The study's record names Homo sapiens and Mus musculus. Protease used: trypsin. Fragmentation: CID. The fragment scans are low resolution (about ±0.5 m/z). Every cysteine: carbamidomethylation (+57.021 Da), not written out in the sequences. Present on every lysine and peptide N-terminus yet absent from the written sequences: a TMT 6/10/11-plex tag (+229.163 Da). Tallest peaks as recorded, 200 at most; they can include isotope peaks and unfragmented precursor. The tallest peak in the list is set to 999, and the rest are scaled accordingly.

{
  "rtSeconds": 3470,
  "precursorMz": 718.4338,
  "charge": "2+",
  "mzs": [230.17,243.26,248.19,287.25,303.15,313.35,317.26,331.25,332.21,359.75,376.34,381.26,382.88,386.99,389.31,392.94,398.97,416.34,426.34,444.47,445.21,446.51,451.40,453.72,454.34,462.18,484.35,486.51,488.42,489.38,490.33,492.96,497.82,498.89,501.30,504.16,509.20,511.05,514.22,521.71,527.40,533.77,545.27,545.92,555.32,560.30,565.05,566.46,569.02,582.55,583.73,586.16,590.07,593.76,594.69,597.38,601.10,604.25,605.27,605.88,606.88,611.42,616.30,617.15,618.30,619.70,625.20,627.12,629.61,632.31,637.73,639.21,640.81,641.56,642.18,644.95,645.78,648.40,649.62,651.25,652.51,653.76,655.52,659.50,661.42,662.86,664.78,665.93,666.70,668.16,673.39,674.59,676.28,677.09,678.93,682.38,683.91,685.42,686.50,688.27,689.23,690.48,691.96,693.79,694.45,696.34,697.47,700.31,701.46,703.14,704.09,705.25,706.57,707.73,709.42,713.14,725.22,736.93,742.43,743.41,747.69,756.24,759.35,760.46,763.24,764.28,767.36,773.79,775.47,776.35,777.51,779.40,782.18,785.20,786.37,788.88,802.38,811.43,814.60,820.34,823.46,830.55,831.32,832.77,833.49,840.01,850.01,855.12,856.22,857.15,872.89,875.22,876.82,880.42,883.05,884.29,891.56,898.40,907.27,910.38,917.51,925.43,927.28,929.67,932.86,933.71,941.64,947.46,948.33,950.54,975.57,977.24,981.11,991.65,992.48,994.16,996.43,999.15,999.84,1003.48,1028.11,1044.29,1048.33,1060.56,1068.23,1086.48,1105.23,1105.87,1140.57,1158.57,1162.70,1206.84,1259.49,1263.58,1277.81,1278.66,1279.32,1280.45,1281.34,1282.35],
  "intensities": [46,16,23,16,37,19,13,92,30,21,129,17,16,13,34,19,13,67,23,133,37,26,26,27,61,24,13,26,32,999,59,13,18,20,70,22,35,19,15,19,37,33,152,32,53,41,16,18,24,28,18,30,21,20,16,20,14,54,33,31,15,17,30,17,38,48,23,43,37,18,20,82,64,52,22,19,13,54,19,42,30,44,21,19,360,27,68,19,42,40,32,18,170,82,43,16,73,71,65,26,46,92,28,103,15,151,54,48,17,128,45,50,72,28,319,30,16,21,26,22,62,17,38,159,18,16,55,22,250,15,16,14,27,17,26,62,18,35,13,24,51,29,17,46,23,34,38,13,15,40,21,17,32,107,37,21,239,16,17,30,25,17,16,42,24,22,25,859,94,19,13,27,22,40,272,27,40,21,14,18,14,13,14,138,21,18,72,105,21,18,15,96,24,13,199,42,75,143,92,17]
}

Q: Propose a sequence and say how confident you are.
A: TITMVGDLK
Reliability: 0.99

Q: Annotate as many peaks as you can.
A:
  331.25 b1
  376.34 y1
  416.34 a2
  426.34 b2-18
  444.47 b2
  489.38 y2
  490.33 y2+i
  527.40 b3-18
  545.27 b3
  661.42 y4
  676.28 b4
  677.09 b4+i
  709.42 prec-18^2
  742.43 y5-18
  760.46 y5
  775.47 b5
  776.35 b5+i
  891.56 y6
  947.46 b7
  948.33 b7+i
  992.48 y7
  1060.56 b8

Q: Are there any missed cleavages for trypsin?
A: No missed sites.

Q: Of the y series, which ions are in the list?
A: y1, y2, y4, y5, y6 and y7.